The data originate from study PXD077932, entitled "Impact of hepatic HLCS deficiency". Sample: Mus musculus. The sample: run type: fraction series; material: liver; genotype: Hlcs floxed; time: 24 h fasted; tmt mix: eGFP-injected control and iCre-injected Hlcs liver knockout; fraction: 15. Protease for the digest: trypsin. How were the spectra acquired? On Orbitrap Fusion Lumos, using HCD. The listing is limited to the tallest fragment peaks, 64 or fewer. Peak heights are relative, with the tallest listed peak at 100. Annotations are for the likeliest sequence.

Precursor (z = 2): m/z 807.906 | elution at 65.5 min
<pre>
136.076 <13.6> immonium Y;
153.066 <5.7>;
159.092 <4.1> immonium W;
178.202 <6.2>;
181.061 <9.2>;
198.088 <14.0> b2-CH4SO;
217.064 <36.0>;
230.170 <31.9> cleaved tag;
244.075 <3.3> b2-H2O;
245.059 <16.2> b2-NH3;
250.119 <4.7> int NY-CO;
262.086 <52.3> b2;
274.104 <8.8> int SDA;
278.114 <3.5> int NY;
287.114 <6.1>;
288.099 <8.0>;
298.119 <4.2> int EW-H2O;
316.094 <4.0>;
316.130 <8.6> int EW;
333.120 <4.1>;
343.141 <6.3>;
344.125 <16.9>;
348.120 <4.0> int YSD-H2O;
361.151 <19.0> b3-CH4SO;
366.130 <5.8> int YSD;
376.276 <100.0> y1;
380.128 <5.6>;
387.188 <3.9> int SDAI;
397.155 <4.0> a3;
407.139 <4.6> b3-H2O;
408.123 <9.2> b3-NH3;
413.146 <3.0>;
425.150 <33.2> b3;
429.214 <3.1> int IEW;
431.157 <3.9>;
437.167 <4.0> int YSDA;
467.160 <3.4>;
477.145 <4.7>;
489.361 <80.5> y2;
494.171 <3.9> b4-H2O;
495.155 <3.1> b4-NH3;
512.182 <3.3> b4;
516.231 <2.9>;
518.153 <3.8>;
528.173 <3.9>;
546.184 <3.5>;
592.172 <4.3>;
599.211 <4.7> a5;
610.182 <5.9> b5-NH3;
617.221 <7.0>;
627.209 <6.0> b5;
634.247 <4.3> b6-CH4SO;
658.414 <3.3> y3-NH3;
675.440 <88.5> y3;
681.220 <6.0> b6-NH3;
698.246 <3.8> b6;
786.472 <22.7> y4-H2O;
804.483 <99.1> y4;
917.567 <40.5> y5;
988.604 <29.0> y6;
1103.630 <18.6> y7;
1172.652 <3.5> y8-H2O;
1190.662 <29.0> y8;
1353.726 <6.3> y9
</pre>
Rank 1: M[Oxidation]NYSDAIEWLK[TMT6plex] (near certain)
PTMs: oxidation on M1 and a TMT 6/10/11-plex tag on K11
Matched intensity: 85%
Cleavages seen: 9 of 10
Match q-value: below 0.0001
Species: Mus musculus